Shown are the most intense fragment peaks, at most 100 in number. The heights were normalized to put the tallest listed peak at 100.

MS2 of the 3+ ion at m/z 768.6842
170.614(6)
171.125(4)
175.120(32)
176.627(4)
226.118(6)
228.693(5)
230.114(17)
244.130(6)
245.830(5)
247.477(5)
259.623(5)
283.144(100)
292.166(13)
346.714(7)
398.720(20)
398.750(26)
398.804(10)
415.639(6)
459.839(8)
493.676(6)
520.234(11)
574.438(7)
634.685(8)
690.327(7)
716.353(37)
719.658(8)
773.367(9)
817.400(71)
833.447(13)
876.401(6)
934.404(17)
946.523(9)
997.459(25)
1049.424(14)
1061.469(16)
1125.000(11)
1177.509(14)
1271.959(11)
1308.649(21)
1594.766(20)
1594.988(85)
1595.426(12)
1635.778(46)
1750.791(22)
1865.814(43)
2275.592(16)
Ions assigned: 283.144 is a2, 817.400 is y7, 1635.778 is y14, 1865.814 is y16, 716.353 is y6, 175.120 is y1, 997.459 is y17^2+, 1750.791 is y15, 1061.469 is y9, 292.166 is int. YK, 520.234 is y4, 244.130 is int. KD
First choice: FYKDDSSMIREDTPVC(+57.02)GQR
P(correct): 99%
PTMs: carbamidomethylation on C16; Chemical formula: C96H150N28O34S2; Explained intensity: 50%; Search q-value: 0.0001; Protein's organism: Schistosoma mansoni; Neutral mass: 2303.031 Da

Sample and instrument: Source organism: Schistosoma mansoni. Sample details: material: esophageal fragment; time: adult, 45 days after mouse infection. Proteins were digested with trypsin.